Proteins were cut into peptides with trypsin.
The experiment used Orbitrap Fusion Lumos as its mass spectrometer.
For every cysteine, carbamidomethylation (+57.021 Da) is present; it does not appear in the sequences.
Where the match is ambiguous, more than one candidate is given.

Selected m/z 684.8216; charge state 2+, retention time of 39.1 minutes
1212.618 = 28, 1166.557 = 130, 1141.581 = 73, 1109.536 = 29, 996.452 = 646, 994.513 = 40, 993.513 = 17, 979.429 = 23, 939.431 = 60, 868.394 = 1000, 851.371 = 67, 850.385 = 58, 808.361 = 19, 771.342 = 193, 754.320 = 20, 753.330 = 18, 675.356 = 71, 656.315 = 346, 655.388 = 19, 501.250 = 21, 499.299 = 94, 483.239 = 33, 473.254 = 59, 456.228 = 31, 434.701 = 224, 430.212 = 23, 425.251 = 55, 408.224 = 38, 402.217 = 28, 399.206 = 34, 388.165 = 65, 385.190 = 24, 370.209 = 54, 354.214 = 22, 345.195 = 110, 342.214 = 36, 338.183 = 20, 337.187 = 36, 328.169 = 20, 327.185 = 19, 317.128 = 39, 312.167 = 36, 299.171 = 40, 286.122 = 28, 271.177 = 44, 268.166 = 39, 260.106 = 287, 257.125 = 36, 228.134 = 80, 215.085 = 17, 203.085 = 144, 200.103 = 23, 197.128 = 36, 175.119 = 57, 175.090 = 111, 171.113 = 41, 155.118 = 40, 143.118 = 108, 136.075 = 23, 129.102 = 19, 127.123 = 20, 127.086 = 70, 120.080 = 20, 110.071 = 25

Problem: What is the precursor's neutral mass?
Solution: In daltons, 1367.629, from (m/z − 1.00728) × 2.

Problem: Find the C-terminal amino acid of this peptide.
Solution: R, that is, arginine.

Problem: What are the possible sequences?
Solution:
1. AMGIGAPN[Deamidated]GNFYR (prob. 98%)

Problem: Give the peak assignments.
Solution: y1 at 175.119 | y2 at 338.183 | y5 at 656.315 | y6 at 771.342 | y7 at 868.394 | y7++ at 434.701 | y8 at 939.431 | y9 at 996.452 | y10 at 1109.536 | y11 at 1166.557 | b2 at 203.085 | b3 at 260.106 | b5 at 430.212 | b6 at 501.250 | y6-NH3 at 754.320 | y7-NH3 at 851.371 | y9-NH3 at 979.429 | b6-H2O at 483.239 | b9-NH3 at 753.330 | a2 at 175.090 | a5 at 402.217 | a6 at 473.254 | internal-GI-CO at 143.118 | internal-GI at 171.113 | internal-GIG at 228.134 | internal-GIGA at 299.171 | immonium F at 120.080 | immonium Y at 136.075

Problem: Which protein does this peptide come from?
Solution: Glucokinase (PI172_1008, A0AAD1F798), residues 72 to 84 (other genes whose proteins hold it: 13).

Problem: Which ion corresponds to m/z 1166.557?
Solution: Assignment for m/z 1166.557: y11, i.e. the last 11 residues (GIGAPNGNFYR), charge 1+.

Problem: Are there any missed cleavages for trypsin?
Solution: No site was missed.

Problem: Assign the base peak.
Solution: Peak m/z 868.394 -> y7: the last 7 residues (PNGNFYR), charge 1+.